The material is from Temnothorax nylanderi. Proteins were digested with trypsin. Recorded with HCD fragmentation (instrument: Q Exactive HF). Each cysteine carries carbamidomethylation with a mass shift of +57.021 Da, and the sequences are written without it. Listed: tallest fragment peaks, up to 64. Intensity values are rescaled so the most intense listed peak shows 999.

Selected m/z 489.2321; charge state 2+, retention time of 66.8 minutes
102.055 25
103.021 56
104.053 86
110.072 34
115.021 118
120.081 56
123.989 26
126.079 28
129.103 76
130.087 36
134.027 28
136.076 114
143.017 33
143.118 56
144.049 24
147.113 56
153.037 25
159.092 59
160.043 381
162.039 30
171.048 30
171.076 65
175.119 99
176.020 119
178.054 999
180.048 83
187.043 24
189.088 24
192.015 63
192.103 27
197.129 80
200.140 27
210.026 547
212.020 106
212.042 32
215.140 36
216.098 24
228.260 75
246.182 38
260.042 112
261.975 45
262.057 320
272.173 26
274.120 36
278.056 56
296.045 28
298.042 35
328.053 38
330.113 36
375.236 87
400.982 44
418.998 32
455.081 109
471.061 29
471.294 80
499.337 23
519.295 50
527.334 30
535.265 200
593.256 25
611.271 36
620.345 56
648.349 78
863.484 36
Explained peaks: 175.119 is y1; 375.236 is y3; 535.265 is y4; 648.349 is y5; 330.113 is b3; 171.076 is a2; 104.053 is M immonium
Possible sequences:
#1 (-17.03)-QSMLCTVR: 0.90
Mass error: +2.7 ppm | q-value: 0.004